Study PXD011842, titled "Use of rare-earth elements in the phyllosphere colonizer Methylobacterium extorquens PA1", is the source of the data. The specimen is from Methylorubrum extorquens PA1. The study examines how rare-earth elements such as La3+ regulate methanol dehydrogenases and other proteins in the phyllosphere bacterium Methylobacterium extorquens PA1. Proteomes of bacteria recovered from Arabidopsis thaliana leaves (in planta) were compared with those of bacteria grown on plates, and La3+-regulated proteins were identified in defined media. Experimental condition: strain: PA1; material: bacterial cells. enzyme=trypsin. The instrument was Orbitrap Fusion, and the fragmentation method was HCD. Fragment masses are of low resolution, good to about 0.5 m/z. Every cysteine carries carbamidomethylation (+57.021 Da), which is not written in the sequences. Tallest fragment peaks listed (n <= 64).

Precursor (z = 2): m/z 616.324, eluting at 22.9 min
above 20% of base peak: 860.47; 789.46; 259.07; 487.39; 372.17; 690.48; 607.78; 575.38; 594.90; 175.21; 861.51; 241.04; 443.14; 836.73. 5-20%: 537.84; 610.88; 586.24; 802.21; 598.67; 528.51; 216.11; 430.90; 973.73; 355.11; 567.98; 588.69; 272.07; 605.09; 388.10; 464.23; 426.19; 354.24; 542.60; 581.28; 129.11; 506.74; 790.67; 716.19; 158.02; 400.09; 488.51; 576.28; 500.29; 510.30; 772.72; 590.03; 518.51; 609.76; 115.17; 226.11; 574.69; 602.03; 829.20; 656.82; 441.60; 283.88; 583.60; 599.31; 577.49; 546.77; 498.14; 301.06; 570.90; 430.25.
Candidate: [Carbamyl]-NTLAVDKNSAR
Assignment confidence: medium
Other candidates: none in contention
Annotation:
158.02  b1
175.21  y1
241.04  b2-H2O
259.07  b2
354.24  b3-H2O
355.11  b3-NH3
372.17  b3
426.19  b4-NH3
430.25  y4-NH3
430.90  y8^2
443.14  b4
487.39  y9^2
537.84  y10^2
575.38  y5
576.28  y5+i
607.78  prec-H2O^2
690.48  y6
789.46  y7
860.47  y8
861.51  y8+i
973.73  y9